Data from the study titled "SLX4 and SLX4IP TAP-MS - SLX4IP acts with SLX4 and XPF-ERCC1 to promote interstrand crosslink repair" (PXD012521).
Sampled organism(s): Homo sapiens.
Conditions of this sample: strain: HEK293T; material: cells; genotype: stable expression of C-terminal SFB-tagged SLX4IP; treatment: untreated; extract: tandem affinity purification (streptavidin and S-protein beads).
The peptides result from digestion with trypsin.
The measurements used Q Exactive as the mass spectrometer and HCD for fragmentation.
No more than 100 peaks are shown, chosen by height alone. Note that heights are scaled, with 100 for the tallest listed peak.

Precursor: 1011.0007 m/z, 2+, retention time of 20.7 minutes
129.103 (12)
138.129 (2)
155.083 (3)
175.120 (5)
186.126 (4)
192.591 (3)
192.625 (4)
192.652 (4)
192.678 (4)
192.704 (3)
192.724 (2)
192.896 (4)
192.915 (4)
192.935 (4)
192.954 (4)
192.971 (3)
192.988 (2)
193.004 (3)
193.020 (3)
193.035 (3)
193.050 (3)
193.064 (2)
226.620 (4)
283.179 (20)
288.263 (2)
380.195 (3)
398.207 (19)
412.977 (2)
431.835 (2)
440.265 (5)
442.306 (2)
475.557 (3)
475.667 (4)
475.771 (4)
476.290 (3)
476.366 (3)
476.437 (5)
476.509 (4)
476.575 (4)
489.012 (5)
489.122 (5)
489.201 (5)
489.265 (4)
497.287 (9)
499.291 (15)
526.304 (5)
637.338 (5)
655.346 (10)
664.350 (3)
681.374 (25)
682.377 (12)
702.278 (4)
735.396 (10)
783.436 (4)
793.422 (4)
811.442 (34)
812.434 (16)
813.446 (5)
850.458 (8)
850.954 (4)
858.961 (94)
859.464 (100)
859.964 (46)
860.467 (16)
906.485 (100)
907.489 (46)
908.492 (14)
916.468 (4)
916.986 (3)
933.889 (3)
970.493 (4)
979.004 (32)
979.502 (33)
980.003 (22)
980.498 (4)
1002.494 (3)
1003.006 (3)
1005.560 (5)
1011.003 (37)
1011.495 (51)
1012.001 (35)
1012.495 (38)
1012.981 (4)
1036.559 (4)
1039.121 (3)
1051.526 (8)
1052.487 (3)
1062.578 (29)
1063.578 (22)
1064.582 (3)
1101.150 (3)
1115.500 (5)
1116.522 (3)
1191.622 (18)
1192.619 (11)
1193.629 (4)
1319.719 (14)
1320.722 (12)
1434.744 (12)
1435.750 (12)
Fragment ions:
906.485: y9
859.464: y17²⁺+i
858.961: y17²⁺
907.489: y9+i
859.964: y17²⁺+2i
1011.003: precursor²⁺
979.502: precursor-CH4SO²⁺+i
979.004: precursor-CH4SO²⁺
1062.578: y11
681.374: y7
1063.578: y11+i
980.003: precursor-CH4SO²⁺+2i
283.179: PGK internal
398.207: DPGK internal
1191.622: y12
860.467: y17²⁺+3i
1319.719: y13
908.492: y9+2i
682.377: y7+i
1320.722: y13+i
1434.744: y14
1435.750: y14+i
1192.619: y12+i
655.346: PGKDKE internal
497.287: y5
526.304: PGKDK internal
440.265: y4
175.120: y1
1005.560: y10
980.498: precursor-CH4SO²⁺+3i
1193.629: y12+2i
702.278: b6
186.126: GK internal
916.468: y18²⁺
1064.582: y11+2i
1002.494: precursor-NH3²⁺
664.350: y7-NH3
155.083: PG internal
Top hit: (ac)-M(ox)DPGKDKEGVPQPSGPPAR (prob. 99%)
Bonds covered: 12 of 18
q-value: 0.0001
Protein match: DNA excision repair protein ERCC-1 (ERCC1, P07992)
Order not shown by the fragments: P3-K5, P11-Q12, P13-S14, P16-A18